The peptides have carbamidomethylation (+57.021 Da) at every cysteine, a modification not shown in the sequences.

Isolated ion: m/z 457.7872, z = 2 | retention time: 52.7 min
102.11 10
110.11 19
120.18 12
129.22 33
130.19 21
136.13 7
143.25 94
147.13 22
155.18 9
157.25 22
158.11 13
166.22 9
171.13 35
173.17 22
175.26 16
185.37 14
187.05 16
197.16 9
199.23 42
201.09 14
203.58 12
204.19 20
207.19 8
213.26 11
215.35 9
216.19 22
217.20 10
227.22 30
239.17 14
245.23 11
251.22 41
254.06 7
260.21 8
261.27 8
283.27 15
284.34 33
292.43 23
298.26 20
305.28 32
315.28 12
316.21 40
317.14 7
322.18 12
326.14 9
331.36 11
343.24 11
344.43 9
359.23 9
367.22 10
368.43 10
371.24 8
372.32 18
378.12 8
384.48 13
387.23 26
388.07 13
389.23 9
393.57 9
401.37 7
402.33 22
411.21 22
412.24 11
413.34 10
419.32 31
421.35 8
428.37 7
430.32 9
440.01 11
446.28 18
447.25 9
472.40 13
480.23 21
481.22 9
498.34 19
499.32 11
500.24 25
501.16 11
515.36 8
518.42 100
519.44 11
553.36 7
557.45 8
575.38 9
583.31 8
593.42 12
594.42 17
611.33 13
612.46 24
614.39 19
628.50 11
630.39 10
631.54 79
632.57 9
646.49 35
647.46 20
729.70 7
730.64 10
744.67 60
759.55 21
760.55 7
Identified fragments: 147.13: y1, 204.19: y2, 305.28: y3, 419.32: y4, 518.42: y5, 631.54: y6, 316.21: y6(2+), 744.67: y7, 171.13: b2, 284.34: b3, 129.22: y1-H2O, 401.37: y4-H2O, 593.42: b6-NH3, 143.25: a2, 519.44: y5 13C, 632.57: y6 13C
ID: GLLIVNTGK
Probability correct: 99%
Mods: none
Theoretical neutral mass: 913.5597 Da
Intensity explained: 34%
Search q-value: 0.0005
Protein: Cob(I)alamin adenosyltransferase (DR_B0008, Q9RZV3)
Protein positions: 39-47
Neutral mass: 913.560 Da
Residues the ladder does not order: G1-L2

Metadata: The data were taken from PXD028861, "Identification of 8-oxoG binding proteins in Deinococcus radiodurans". In terms of species, the sample is from Deinococcus radiodurans R1 = ATCC 13939 = DSM 20539. Sample details: strain: R1 (ATCC 13939); material: whole-cell lysate; genotype: wild type; treatment: 8-oxoG-modified RNA bait; medium: TGY; time: harvested at OD600 0.8; extract: RNA affinity pull-down eluate. Digestion was done with trypsin. The peptide ions were fragmented by HCD. MS2 resolution: low (0.5 m/z tolerance).